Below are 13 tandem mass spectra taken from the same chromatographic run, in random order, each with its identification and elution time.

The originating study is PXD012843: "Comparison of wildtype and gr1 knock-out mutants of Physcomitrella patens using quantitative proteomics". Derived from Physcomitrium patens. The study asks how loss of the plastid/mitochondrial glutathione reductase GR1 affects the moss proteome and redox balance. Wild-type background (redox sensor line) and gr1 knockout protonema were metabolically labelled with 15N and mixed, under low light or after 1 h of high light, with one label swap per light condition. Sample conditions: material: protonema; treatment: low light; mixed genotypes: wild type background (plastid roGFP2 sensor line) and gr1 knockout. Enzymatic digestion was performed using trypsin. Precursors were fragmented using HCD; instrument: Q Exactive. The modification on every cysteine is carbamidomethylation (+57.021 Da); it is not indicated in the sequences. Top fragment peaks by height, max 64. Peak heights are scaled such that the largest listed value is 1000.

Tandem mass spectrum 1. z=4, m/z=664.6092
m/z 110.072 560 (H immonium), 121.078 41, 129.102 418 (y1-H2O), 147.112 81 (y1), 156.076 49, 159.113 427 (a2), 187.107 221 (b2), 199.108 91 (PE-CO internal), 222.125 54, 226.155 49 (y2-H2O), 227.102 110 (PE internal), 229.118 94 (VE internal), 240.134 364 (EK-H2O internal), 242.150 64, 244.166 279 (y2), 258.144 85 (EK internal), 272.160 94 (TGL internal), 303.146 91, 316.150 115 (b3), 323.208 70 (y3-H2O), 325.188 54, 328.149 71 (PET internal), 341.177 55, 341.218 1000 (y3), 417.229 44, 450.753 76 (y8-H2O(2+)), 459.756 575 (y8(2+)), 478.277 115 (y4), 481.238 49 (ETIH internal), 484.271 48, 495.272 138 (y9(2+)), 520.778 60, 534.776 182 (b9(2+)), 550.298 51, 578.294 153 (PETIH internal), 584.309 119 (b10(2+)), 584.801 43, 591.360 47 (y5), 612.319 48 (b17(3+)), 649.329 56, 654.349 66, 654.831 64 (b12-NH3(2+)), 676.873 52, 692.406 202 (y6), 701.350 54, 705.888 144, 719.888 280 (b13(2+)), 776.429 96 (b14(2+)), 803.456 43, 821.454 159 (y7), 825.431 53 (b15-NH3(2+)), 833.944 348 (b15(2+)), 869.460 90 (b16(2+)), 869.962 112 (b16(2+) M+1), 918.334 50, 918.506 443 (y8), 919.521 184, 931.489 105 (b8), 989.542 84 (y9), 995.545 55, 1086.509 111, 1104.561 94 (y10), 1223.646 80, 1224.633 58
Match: SVEKPIYNHVTGLLDAPETIHPPK
Confidence: 99%
Elution time: 129.8 minutes

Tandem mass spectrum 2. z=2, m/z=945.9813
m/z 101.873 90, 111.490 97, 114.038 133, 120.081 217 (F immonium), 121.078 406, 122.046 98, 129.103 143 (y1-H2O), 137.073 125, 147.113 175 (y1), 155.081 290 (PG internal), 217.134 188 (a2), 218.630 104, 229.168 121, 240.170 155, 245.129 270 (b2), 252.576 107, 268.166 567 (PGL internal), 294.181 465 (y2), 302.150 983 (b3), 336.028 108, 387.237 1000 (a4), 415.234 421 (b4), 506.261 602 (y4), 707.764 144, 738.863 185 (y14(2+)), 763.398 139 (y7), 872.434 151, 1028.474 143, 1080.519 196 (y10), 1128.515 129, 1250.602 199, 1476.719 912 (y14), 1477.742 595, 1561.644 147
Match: FPGLPEGLTDTGSLPDFK
Confidence: 99%
Elution time: 172.3 minutes

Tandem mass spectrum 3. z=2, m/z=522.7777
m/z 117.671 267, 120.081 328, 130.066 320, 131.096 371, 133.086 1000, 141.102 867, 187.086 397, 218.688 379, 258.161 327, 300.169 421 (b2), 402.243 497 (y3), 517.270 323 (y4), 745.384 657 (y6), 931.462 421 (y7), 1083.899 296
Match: LWDLDLNR
Confidence: 99%
Elution time: 143.4 minutes

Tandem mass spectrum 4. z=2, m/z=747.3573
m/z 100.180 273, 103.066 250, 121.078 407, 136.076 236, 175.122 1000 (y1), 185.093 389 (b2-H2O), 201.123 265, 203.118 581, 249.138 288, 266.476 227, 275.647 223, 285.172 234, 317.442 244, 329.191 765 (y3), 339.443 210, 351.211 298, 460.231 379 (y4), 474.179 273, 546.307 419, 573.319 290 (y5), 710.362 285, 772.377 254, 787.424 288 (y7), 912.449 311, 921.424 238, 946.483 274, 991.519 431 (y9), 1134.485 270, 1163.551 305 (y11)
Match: TTAGGDGFDVIMPGR
Confidence: 99%
Elution time: 137.1 minutes

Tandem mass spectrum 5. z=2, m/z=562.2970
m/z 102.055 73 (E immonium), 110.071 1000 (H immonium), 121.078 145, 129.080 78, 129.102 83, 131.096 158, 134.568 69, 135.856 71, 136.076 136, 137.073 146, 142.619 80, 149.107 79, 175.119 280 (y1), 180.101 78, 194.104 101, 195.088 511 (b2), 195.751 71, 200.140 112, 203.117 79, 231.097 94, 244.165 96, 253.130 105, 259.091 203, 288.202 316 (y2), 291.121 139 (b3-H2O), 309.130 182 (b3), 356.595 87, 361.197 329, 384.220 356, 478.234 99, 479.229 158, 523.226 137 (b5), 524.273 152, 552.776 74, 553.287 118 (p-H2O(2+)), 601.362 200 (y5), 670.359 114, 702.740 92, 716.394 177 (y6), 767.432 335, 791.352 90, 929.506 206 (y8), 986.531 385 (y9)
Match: HGNVDIAELR
Confidence: 99%
Elution time: 71.2 minutes

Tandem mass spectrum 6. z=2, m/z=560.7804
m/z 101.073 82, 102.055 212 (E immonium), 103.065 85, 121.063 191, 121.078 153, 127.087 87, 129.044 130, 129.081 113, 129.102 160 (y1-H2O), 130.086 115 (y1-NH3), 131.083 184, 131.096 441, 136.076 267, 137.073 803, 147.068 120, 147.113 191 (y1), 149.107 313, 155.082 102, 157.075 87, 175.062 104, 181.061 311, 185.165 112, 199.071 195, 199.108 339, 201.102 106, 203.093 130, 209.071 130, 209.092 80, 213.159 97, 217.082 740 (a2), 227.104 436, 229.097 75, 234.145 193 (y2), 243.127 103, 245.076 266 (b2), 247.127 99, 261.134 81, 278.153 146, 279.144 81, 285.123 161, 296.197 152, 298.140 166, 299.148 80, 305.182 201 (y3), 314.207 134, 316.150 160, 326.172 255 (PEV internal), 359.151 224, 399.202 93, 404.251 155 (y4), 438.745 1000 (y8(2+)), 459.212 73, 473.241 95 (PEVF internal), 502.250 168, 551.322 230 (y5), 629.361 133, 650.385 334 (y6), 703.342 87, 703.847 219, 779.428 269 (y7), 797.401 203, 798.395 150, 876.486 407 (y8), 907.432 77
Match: DEPEVFVASK
Confidence: 99%
Elution time: 101.1 minutes

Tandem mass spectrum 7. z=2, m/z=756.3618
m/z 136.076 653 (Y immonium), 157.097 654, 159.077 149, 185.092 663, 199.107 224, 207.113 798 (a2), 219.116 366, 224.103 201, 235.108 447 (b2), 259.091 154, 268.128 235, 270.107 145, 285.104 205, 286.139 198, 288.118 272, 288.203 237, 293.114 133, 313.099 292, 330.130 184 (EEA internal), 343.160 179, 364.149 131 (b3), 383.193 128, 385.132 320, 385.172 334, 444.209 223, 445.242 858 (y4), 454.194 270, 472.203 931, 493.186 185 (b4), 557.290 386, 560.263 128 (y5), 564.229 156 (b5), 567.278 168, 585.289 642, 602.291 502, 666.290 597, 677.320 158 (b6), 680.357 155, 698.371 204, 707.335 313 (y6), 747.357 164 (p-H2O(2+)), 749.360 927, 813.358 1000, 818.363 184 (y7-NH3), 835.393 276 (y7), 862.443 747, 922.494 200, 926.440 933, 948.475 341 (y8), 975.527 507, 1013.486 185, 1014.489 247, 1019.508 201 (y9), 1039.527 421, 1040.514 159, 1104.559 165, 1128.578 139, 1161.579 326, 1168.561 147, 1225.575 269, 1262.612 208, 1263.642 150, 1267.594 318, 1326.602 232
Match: AYEEALQFDPSNK
Confidence: 90%
Likely co-fragmented peptide: SPTGEIIFGGETM(+15.99)R, charge 2, m/z 755.87; its peaks: 185.092 -> b2; 286.139 -> b3; 343.160 -> b4; 472.203 -> b5; 585.289 -> b6; 666.290 -> y6; 698.371 -> b7; 813.358 -> y7; 926.440 -> y8; 1039.527 -> y9; 1168.561 -> y10
Elution time: 120.5 minutes

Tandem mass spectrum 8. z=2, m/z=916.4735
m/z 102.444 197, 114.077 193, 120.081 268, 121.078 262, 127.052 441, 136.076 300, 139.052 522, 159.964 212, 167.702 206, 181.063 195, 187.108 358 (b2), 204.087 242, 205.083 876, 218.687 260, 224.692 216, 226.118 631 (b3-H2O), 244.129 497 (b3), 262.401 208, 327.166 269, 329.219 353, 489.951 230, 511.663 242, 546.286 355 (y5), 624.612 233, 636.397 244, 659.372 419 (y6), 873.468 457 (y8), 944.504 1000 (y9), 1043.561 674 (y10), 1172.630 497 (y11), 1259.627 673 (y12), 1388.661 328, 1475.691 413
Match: VSGLSESEVADVLNDVAK
Confidence: 99%
Elution time: 163.6 minutes

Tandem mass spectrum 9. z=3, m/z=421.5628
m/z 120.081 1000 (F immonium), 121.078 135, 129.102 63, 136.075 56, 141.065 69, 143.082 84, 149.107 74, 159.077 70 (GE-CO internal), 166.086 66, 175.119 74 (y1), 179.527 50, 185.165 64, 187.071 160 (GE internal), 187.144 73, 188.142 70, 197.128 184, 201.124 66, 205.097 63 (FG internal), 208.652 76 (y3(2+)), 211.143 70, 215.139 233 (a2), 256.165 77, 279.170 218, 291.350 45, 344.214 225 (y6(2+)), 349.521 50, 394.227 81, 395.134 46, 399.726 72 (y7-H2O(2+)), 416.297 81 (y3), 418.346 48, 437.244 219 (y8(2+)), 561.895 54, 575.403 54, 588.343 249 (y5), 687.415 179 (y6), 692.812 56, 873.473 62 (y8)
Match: ELFGEVGDLKR
Confidence: 99%
Elution time: 111.8 minutes

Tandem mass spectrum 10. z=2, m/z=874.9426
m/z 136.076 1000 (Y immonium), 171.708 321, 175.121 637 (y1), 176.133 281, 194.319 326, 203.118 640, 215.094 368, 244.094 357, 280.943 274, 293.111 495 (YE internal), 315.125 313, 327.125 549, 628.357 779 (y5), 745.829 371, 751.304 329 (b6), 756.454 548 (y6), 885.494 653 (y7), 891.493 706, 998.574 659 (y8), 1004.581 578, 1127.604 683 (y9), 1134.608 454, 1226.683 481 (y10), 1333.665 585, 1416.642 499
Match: ETYEVELEKPWGLR
Confidence: 90%
Elution time: 138.4 minutes

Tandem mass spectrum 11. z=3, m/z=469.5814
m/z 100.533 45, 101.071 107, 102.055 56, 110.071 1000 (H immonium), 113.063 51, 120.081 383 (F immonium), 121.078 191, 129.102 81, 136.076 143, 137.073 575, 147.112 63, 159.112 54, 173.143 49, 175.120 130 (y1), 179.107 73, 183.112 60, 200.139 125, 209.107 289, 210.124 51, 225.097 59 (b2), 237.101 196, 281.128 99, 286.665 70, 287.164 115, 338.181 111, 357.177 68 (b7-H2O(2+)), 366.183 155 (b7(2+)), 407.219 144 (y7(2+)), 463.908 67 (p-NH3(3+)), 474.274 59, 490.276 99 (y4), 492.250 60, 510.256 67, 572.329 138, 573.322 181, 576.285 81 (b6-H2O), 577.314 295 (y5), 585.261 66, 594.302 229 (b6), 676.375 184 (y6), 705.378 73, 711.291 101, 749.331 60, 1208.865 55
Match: HSNLAAHVSPAFR
Confidence: 99%
Elution time: 60.8 minutes

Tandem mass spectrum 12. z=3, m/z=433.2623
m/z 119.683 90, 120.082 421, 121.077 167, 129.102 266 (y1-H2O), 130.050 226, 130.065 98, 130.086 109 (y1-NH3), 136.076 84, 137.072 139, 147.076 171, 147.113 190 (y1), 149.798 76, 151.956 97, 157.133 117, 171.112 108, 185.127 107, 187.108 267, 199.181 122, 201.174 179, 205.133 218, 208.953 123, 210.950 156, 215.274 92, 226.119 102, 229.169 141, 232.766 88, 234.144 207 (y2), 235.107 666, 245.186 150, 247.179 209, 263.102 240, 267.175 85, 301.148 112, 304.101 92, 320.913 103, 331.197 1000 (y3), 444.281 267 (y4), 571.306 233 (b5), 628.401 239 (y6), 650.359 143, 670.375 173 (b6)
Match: KIAEEVAIIPSK
Confidence: 99%
Elution time: 94.7 minutes

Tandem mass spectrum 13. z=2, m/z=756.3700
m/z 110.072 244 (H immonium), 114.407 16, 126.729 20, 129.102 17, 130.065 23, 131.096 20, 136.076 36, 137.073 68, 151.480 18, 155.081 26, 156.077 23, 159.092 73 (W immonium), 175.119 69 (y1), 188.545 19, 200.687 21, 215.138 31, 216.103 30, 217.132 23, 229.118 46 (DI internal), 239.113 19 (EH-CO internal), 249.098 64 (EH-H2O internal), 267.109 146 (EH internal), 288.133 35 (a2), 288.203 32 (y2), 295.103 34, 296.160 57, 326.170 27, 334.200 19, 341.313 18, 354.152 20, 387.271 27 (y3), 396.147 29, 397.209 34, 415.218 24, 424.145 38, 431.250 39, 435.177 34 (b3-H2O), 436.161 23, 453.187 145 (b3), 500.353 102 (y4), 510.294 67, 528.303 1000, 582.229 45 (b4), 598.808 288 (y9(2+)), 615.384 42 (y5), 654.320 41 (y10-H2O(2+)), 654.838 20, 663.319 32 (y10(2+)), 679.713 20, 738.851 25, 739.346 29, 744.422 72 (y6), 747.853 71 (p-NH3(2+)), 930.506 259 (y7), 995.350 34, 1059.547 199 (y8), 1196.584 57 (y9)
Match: WEHEWEDIVIR
Confidence: 99%
Elution time: 138.3 minutes